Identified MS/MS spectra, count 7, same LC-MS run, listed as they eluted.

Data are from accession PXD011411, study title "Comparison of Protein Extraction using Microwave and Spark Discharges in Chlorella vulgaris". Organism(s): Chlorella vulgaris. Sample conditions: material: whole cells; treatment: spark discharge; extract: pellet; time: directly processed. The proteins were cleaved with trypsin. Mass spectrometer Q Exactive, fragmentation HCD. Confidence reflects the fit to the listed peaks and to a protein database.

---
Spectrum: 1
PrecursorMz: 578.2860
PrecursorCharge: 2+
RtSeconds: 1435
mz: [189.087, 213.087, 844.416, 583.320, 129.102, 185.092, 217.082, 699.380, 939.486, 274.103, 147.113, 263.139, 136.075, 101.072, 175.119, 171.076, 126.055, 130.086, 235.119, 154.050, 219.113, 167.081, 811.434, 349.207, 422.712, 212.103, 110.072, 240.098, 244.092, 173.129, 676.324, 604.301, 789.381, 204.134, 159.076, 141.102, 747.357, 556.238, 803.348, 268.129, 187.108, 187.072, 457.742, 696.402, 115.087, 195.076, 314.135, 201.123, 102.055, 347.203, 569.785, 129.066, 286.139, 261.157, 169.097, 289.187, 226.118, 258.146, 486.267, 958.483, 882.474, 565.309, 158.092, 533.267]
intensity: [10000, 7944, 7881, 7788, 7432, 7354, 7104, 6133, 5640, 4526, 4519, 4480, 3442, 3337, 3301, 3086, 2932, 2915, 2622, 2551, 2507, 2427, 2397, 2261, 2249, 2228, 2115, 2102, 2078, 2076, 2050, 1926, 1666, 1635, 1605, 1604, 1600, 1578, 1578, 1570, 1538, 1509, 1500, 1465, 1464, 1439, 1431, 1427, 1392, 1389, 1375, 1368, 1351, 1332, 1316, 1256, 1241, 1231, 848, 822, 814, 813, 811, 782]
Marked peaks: y1 (147.113) | y3 (349.207) | y4 (486.267) | y5 (583.320) | y6 (696.402) | y7 (811.434) | y8 (882.474) | y9 (939.486) | b2 (217.082) | b3 (274.103) | y1-H2O (129.102) | y1-NH3 (130.086) | y5-H2O (565.309) | a2 (189.087) | internal-GAD (244.092) | imm(E) (102.055) | imm(H) (110.072)
Candidates, best first:
  SEGADLPHTTK	99%
Precursor error: +0.6 ppm; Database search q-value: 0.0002

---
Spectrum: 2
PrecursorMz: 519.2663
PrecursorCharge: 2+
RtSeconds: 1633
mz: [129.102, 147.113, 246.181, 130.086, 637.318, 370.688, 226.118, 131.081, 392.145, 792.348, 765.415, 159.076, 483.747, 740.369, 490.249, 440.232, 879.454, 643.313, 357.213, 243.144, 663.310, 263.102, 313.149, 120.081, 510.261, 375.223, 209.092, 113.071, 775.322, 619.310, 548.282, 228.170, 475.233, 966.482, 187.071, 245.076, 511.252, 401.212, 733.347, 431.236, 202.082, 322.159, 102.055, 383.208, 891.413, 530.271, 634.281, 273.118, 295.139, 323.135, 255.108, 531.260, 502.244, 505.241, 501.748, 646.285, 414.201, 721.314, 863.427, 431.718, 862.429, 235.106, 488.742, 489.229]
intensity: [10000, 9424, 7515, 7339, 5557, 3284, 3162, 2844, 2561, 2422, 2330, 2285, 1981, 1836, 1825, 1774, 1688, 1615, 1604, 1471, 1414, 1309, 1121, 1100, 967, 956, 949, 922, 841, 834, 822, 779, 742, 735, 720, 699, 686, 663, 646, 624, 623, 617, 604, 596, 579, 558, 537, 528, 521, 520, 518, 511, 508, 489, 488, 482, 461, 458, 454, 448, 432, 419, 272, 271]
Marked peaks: y1 (147.113) | y2 (246.181) | y3 (375.223) | y4 (490.249) | y5 (637.318) | y6 (765.415) | y6 2+ (383.208) | y7 (879.454) | y7 2+ (440.232) | y8 (966.482) | y8 2+ (483.747) | b2 (159.076) | b3 (273.118) | b4 (401.212) | b5 (548.282) | b6 (663.310) | b7 (792.348) | b8 (891.413) | y1-H2O (129.102) | y1-NH3 (130.086) | y2-H2O (228.170) | y3-H2O (357.213) | y5-H2O (619.310) | y7-NH3 (862.429) | y7-NH3 2+ (431.718) | y8-NH3 2+ (475.233) | b3-H2O (255.108) | b5-H2O (530.271) | b5-NH3 (531.260) | b6-NH3 (646.285) | b7-NH3 (775.322) | a2 (131.081) | a8 (863.427) | precursor-H2O 2+ (510.261) | internal-SN (202.082) | internal-FD-CO (235.106) | internal-NK (243.144) | internal-DE (245.076) | internal-FD (263.102) | internal-FDE (392.145) | internal-NKFD (505.241) | imm(E) (102.055) | imm(F) (120.081)
Candidates, best first:
  ASNKFDEVK	99%
Precursor error: -0.8 ppm; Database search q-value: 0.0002

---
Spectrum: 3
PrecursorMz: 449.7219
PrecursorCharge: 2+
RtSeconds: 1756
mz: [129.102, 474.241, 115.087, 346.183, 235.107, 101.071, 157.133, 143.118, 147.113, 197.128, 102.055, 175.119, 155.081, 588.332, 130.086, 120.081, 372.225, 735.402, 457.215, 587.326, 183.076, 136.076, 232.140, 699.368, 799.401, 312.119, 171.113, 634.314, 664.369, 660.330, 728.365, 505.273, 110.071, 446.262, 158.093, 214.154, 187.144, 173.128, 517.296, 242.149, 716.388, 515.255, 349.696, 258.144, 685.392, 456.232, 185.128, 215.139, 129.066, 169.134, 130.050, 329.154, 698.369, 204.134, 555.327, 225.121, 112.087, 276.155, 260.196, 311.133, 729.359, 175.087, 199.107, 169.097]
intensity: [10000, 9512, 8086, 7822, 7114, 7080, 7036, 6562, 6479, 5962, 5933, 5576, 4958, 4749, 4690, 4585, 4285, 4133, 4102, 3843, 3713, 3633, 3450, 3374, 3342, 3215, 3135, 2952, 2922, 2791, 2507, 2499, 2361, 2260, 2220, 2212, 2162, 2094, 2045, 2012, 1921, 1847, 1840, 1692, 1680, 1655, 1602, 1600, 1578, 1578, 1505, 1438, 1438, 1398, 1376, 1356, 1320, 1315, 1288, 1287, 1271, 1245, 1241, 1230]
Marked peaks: y1 (175.119) | y2 (232.140) | y3 (346.183) | y4 (474.241) | y5 (587.326) | b2 (183.076) | b3 (312.119) | y1-NH3 (158.093) | y3-NH3 (329.154) | y4-H2O (456.232) | y4-NH3 (457.215) | a2 (155.081) | imm(Q) (101.071) | imm(E) (102.055) | imm(R-NH3) (112.087)
Candidates, best first:
  (pyro)-QAELQNGR	99%
Precursor error: -1.3 ppm; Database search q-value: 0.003

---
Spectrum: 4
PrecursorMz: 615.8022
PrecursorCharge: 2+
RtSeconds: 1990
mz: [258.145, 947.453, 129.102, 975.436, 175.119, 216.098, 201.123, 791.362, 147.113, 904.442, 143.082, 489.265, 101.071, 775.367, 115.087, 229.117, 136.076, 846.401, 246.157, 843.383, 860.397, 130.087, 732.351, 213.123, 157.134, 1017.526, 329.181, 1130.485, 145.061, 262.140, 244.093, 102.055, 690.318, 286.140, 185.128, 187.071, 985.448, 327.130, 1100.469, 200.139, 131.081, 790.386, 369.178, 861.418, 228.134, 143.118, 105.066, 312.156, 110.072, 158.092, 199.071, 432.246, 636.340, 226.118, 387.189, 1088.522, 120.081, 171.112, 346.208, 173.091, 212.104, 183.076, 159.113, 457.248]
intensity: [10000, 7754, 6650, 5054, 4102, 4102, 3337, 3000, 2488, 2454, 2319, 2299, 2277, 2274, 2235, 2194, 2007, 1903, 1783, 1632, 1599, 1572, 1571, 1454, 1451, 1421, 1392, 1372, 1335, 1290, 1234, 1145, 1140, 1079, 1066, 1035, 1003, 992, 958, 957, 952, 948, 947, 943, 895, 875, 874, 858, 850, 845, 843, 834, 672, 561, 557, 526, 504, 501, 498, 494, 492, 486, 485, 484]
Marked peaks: y1 (147.113) | y2 (262.140) | y4 (432.246) | y5 (489.265) | y7 (732.351) | y9 (975.436) | y10 (1088.522) | b2 (143.082) | y1-H2O (129.102) | y1-NH3 (130.087) | y8-NH3 (843.383) | a2 (115.087) | internal-GGL (228.134) | internal-EGG (244.093) | internal-GLD (286.140) | imm(Q) (101.071) | imm(E) (102.055)
Candidates, best first:
  AAIDQNEGGLDK	99%
Precursor error: +0.9 ppm; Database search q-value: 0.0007

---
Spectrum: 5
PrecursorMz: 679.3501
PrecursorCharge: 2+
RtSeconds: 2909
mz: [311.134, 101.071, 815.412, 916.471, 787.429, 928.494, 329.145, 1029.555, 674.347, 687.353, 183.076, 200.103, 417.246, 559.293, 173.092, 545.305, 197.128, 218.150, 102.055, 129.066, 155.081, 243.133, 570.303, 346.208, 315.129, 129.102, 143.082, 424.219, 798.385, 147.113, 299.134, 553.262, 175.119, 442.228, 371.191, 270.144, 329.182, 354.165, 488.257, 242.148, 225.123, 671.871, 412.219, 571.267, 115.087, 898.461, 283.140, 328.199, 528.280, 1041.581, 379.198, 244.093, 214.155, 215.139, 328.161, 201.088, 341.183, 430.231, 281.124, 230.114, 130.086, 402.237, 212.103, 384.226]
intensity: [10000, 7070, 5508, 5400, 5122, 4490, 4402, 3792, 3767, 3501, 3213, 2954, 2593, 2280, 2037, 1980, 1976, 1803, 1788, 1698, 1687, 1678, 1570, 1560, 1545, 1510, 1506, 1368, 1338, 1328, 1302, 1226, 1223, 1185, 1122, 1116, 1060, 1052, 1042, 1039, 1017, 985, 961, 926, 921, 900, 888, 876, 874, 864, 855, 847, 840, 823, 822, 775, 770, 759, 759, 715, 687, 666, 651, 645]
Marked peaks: y1 (147.113) | y2 (218.150) | y3 (346.208) | y4 (417.246) | y5 (545.305) | y6 (674.347) | y7 (787.429) | y8 (916.471) | y9 (1029.555) | b2 (201.088) | b3 (329.145) | b4 (442.228) | b5 (571.267) | y1-H2O (129.102) | y1-NH3 (130.086) | y3-H2O (328.199) | y3-NH3 (329.182) | y5-NH3 (528.280) | y8-H2O (898.461) | y10-H2O 2+ (570.303) | b2-H2O (183.076) | b3-H2O (311.134) | b4-H2O (424.219) | b5-H2O (553.262) | a1 (102.055) | a2 (173.092) | internal-AQ (200.103) | internal-QL-CO (214.155) | internal-LE-CO (215.139) | internal-LE-H2O (225.123) | internal-QL (242.148) | internal-LE (243.133) | internal-QAQ (328.161) | internal-QLE (371.191) | imm(Q) (101.071)
Candidates, best first:
  EAQLELEQAQAK	99%
Precursor error: -2.1 ppm; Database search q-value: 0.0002

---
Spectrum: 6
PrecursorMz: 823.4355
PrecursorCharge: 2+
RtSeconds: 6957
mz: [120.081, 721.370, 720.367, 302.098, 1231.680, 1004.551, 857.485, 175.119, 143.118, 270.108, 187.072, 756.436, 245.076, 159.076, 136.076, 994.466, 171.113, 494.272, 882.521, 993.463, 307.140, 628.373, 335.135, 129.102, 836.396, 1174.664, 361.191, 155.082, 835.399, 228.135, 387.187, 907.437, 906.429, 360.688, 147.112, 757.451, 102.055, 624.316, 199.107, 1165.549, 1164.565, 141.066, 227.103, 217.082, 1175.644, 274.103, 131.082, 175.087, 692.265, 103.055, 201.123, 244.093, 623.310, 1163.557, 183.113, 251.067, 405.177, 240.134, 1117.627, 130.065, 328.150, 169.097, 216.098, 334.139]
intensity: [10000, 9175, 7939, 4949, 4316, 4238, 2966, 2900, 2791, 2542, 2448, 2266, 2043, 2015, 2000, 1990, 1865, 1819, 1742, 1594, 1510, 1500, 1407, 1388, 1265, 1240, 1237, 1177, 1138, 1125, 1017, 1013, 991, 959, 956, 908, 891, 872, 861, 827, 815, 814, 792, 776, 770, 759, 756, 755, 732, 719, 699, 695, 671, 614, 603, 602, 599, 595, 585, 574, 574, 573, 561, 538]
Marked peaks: y1 (175.119) | y6 (628.373) | y8 (756.436) | y9 (857.485) | y10 (1004.551) | y11 (1117.627) | y12 (1174.664) | y13 (1231.680) | b2 (245.076) | b3 (302.098) | y10-NH3 2+ (494.272) | a2 (217.082) | a3 (274.103) | internal-GIG (228.135) | imm(E) (102.055) | imm(F) (120.081)
Candidates, best first:
  DEGIGGLFTGAGPTVVR	90%
Precursor error: +5.7 ppm; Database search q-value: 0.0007

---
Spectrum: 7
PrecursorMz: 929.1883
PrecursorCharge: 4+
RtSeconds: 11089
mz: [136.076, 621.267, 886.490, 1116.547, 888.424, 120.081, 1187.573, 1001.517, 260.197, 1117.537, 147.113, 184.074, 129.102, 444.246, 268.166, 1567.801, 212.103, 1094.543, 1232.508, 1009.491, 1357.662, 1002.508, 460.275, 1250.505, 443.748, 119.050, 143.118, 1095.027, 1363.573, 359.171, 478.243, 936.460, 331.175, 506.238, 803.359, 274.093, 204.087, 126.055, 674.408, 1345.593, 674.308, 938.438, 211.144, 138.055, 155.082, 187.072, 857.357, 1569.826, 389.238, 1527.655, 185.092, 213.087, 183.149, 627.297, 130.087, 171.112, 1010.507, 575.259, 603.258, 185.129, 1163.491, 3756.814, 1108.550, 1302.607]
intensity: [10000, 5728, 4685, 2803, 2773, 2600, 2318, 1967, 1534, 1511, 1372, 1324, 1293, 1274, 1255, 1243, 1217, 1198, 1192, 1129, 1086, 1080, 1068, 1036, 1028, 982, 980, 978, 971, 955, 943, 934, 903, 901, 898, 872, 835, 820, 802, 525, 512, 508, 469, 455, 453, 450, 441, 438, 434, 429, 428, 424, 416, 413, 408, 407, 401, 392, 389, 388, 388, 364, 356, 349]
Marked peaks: y1 (147.113) | y2 (260.197) | y3 (389.238) | y4 (460.275) | y6 (674.408) | y8 (886.490) | y8 2+ (443.748) | y9 (1001.517) | y10 (1116.547) | y11 (1187.573) | y13 (1357.662) | y15 (1567.801) | y21 2+ (1094.543) | y35 4+ (888.424) | b7 (674.308) | b8 (803.359) | b12 (1163.491) | b13 (1250.505) | y1-H2O (129.102) | y1-NH3 (130.087) | b13-H2O (1232.508) | b14-H2O (1345.593) | internal-LG-CO (143.118) | internal-GP (155.082) | internal-LG (171.112) | internal-PL-CO (183.149) | internal-DP-CO (185.092) | internal-LA (185.129) | internal-GE (187.072) | internal-PL (211.144) | internal-PGG (212.103) | internal-DP (213.087) | internal-PLG (268.166) | internal-PGGF (359.171) | internal-PGGFF (506.238) | internal-PGGFFD (621.267) | internal-PDTLAE (627.297) | imm(F) (120.081) | imm(Y) (136.076)
Candidates, best first:
  YAGEGPVETSGDSLYPGGFFDPLGLADDPDTLAELK	90%
Precursor error: -1.8 ppm; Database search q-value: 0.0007